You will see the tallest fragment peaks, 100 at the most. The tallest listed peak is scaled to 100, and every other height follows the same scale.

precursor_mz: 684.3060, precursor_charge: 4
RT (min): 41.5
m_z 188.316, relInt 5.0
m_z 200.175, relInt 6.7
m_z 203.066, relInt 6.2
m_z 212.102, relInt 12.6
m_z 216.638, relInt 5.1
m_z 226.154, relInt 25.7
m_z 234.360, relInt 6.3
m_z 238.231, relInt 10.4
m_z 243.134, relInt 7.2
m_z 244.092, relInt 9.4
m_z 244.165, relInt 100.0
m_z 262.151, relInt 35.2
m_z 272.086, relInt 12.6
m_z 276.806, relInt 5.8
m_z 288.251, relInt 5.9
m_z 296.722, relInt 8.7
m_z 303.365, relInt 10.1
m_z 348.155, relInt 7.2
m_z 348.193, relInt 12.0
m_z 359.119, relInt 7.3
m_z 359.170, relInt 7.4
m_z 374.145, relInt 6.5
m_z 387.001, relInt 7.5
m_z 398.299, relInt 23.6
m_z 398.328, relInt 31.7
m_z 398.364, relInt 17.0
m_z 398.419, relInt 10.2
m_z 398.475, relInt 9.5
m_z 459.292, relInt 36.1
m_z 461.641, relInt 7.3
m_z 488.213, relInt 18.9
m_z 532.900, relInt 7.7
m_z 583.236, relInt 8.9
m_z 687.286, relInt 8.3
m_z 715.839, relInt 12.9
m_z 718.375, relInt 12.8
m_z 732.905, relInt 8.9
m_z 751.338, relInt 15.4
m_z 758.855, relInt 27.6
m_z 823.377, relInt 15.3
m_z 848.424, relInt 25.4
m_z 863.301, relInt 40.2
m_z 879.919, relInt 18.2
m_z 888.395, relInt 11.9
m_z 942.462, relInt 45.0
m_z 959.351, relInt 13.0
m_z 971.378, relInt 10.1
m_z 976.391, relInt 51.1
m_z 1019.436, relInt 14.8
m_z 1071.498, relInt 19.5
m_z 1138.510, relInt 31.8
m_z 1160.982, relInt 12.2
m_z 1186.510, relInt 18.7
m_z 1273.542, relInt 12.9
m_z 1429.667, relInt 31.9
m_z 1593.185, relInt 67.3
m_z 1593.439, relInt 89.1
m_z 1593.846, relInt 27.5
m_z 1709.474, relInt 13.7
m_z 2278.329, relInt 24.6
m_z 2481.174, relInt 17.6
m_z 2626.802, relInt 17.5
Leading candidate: DSSSQDENLLESPNFESHSGDSKPK
Match confidence: 90%
Also possible: none in contention
Molecular formula: C112H172N32O48
Calculated monoisotopic mass: 2733.2002 Da
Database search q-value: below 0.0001
From protein: NADH dehydrogenase [ubiquinone] iron-sulfur protein 3, mitochondrial (A0A3Q0KJ51)
Taxon: Schistosoma mansoni
Precursor neutral mass: 2733.195 Da
Annotation:
244.17 y2
976.39 b9
942.46 y9
863.30 b8
459.29 y4
1429.67 y13
758.86 y14++
226.15 y2-H2O
1071.50 y10
488.21 internal PNFE
879.92 y16++
823.38 y15++
959.35 b9-NH3
718.38 y7
272.09 b3-H2O
359.17 internal PNF
359.12 b4-H2O
203.07 b2

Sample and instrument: Derived from Schistosoma mansoni. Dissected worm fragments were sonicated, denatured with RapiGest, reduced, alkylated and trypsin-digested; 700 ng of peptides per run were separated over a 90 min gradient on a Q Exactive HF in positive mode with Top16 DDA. Sample details: material: esophageal fragment of adult worm; time: adult, 45 days after mouse infection. The peptides come from proteins digested with trypsin. Recorded on Q Exactive HF.